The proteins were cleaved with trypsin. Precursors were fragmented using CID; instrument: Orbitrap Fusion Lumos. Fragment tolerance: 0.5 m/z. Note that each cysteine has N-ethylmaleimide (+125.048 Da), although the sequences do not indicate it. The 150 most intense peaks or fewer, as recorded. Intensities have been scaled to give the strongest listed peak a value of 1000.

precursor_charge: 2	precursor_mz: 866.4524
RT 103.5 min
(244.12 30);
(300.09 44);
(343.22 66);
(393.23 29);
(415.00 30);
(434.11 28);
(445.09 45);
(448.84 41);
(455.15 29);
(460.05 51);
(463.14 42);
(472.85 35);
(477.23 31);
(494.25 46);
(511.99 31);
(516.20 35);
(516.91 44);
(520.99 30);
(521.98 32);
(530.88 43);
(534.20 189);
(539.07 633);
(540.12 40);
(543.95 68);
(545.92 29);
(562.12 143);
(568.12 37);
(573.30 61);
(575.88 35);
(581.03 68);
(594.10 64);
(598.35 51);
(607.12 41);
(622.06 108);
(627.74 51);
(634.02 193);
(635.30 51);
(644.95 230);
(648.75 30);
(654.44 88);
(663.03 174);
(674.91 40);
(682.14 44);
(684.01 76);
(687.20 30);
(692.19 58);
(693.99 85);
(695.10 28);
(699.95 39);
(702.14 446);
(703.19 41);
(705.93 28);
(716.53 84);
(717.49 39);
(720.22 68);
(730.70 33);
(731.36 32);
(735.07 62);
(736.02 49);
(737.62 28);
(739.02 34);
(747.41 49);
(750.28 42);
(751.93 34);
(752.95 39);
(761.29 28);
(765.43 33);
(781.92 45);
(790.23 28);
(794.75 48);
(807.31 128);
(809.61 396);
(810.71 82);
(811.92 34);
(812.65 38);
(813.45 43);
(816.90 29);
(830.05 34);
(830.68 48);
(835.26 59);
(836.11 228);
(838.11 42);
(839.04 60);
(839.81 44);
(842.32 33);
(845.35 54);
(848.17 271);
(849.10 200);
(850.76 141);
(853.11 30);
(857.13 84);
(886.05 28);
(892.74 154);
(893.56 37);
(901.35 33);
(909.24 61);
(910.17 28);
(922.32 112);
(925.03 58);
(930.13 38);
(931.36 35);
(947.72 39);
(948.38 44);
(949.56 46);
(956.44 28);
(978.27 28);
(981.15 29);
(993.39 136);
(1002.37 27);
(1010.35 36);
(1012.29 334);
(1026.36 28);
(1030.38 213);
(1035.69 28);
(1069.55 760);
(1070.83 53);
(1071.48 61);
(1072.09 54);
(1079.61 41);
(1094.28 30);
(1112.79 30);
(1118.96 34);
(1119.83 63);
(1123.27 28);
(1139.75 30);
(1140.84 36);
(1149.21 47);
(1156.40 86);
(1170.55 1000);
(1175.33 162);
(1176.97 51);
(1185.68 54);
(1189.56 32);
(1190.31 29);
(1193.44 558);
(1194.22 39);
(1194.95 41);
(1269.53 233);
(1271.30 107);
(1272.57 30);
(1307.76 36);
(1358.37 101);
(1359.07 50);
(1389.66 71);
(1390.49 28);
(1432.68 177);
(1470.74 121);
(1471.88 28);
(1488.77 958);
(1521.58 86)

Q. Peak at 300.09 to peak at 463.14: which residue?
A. The interval measures 163.05 and matches tyrosine (Y), residue mass 163.06.

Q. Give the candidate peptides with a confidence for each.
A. EGIYVTGFYYPVVPK (very high)

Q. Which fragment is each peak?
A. 1170.55 is y10 | 1488.77 is b13 | 1069.55 is y9 | 539.07 is y5 | 1193.44 is b10 | 702.14 is y6 | 1012.29 is y8 | 1269.53 is y11 | 1030.38 is b9 | 534.20 is a5 | 1432.68 is y12 | 663.03 is b6 | 1175.33 is b10-H2O | 562.12 is b5 | 1470.74 is b13-H2O | 857.13 is precursor-H2O^2 | 1389.66 is b12 | 720.22 is b7 | 343.22 is y3 | 445.09 is b4-H2O | 300.09 is b3 | 463.14 is b4 | 703.19 is y6 iso1 | 540.12 is y5 iso1 | 244.12 is y2 | 1471.88 is b13-H2O iso1 | 1390.49 is b12 iso1

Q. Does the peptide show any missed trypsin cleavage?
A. Zero missed sites.

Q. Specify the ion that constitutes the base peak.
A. m/z 1170.55 is assigned as y10, that is, the last 10 residues (TGFYYPVVPK), charge 1+.

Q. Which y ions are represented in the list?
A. y2, y3, y5, y6, y8, y9, y10, y11 and y12.

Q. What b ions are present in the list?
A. b3, b4, b5, b6, b7, b9, b10, b12 and b13.